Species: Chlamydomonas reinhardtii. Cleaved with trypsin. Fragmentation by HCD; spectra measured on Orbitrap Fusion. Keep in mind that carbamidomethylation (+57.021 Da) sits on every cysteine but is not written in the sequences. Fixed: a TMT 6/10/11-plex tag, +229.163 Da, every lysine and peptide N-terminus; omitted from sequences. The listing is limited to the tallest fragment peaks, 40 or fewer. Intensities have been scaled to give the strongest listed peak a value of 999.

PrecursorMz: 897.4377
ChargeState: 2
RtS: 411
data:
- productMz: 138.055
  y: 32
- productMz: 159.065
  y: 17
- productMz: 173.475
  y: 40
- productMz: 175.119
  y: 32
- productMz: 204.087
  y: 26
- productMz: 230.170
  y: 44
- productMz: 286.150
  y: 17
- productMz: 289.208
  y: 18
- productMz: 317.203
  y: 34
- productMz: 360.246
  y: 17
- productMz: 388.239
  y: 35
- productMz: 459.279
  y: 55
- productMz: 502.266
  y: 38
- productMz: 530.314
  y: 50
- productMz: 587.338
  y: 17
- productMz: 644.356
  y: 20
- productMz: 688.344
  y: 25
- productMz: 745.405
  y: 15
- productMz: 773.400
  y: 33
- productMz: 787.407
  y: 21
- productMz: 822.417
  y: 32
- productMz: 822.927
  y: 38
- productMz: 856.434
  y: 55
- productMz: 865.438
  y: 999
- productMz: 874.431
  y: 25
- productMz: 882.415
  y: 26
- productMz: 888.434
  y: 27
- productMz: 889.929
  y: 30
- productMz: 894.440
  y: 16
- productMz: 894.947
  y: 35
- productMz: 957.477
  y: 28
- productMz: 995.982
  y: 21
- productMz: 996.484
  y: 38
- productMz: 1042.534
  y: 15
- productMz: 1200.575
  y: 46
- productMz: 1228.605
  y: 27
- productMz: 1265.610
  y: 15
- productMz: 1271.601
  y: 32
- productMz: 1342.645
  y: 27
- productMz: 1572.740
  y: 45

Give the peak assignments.
175.119 y1+
688.344 y6+
787.407 y7+
874.431 y8+
317.203 b1+
388.239 b2+
459.279 b3+
530.314 b4+
587.338 b5+
644.356 b6+
773.400 b7+
286.150 y2-NH3+
856.434 y8-H2O+
957.477 y9-CH4SO+
1271.601 y13-CH4SO+
1342.645 y14-CH4SO+
1042.534 b10-CH4SO+
1228.605 b12-CH4SO+
289.208 a1+
360.246 a2+
745.405 a7+
865.438 precursor-CH4SO++
888.434 precursor-H2O++
230.170 tag ion

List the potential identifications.
1) SAAAGGEM(ox)SVGEAQQR [99%]

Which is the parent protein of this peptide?
Uncharacterized protein (CHLRE_03g172950v5, A0A2K3DX78), residues 18 to 33.

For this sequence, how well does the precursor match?
Against the calculated m/z of 897.4361, the error is +1.8 ppm.